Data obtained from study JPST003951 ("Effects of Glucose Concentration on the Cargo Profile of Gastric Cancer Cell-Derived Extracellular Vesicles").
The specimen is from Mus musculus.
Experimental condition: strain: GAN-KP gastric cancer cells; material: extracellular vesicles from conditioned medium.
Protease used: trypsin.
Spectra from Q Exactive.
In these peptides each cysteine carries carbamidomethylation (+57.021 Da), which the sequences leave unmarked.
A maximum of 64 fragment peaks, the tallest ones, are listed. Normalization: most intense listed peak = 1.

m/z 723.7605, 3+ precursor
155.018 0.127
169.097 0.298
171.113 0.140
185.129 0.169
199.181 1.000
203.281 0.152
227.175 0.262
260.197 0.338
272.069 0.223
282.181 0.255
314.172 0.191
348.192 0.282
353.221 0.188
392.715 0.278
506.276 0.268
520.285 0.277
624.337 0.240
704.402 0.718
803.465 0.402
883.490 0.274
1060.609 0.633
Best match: IIPAIATSTAAVSGLVALEMIK, 90%
Molecular formula: C98H173N23O29S | Calculated mass: 2168.2490 Da | Intensity explained: 73% | Bond coverage: 6 of 21 | From protein: Ubiquitin-like modifier-activating enzyme 6 (Uba6, Q8C7R4) | Protein's organism: Mus musculus | Neutral mass: 2168.260 Da
Interpreted peaks:
  169.097 PA internal
  171.113 AV internal
  185.129 AI internal
  199.181 a2
  227.175 b2
  260.197 y2
  282.181 IPA internal
  314.172 ALE internal
  353.221 PAIA internal
  520.285 y4
  704.402 y6
  803.465 y7
  1060.609 y10